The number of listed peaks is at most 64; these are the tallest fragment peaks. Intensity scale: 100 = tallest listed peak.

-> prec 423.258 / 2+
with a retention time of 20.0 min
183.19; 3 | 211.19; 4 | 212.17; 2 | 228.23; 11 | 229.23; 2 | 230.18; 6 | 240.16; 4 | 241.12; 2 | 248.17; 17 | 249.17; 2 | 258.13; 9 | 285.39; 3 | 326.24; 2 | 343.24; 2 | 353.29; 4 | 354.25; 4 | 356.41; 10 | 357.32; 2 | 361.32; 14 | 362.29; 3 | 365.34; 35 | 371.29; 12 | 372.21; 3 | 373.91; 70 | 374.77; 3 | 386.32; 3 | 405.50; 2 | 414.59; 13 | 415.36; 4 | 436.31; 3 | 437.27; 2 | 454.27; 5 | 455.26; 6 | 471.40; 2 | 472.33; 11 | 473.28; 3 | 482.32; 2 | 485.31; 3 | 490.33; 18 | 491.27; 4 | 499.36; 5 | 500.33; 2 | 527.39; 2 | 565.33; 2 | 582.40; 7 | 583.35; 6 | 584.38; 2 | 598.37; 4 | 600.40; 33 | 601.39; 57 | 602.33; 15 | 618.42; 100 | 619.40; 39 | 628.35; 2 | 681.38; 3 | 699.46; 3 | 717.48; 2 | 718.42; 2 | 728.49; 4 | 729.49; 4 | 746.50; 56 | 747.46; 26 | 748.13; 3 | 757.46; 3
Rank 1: VKQELTK
Chance of being right: 0.99
Not ruled out: none in contention
PTMs: none
Elemental formula: C37H68N10O12
Share of listed intensity explained: 72%
Backbone bonds with an ion: 6 of 6
Observed mass: 844.501 Da
Fragment matches:
183.19; 3 (?) | 211.19; 4 (b2-17) | 212.17; 2 (?) | 228.23; 11 (b2) | 229.23; 2 (?) | 230.18; 6 (y2-18) | 240.16; 4 (?) | 241.12; 2 (?) | 248.17; 17 (y2) | 249.17; 2 (?) | 258.13; 9 (?) | 285.39; 3 (?) | 326.24; 2 (?) | 343.24; 2 (y3-18) | 353.29; 4 (?) | 354.25; 4 (?) | 356.41; 10 (b3) | 357.32; 2 (b3+i) | 361.32; 14 (y3) | 362.29; 3 (y3+i) | 365.34; 35 (?) | 371.29; 12 (?) | 372.21; 3 (?) | 373.91; 70 (y6^2) | 374.77; 3 (?) | 386.32; 3 (?) | 405.50; 2 (?) | 414.59; 13 (p-18^2) | 415.36; 4 (?) | 436.31; 3 (?) | 437.27; 2 (?) | 454.27; 5 (?) | 455.26; 6 (?) | 471.40; 2 (?) | 472.33; 11 (y4-18) | 473.28; 3 (?) | 482.32; 2 (?) | 485.31; 3 (b4) | 490.33; 18 (y4) | 491.27; 4 (y4+i) | 499.36; 5 (?) | 500.33; 2 (?) | 527.39; 2 (?) | 565.33; 2 (?) | 582.40; 7 (?) | 583.35; 6 (?) | 584.38; 2 (?) | 598.37; 4 (b5) | 600.40; 33 (?) | 601.39; 57 (y5-17) | 602.33; 15 (y5-17+i) | 618.42; 100 (y5) | 619.40; 39 (y5+i) | 628.35; 2 (?) | 681.38; 3 (b6-18) | 699.46; 3 (b6) | 717.48; 2 (?) | 718.42; 2 (?) | 728.49; 4 (y6-18) | 729.49; 4 (y6-17) | 746.50; 56 (y6) | 747.46; 26 (y6+i) | 748.13; 3 (?) | 757.46; 3 (?)

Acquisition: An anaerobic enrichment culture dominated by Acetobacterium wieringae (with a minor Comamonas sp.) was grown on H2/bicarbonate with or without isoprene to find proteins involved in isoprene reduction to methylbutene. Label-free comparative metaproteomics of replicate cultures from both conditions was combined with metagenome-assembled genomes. Experimental condition: organism: enrichment culture (Acetobacterium wieringae and Comamonas sp.); material: cells; medium: H2/bicarbonate minimal medium; treatment: no isoprene; time: 10 days. The sample was digested using trypsin. Fragmentation: HCD; instrument: Orbitrap Fusion Lumos. Expect fragment mass errors of up to 0.5 m/z.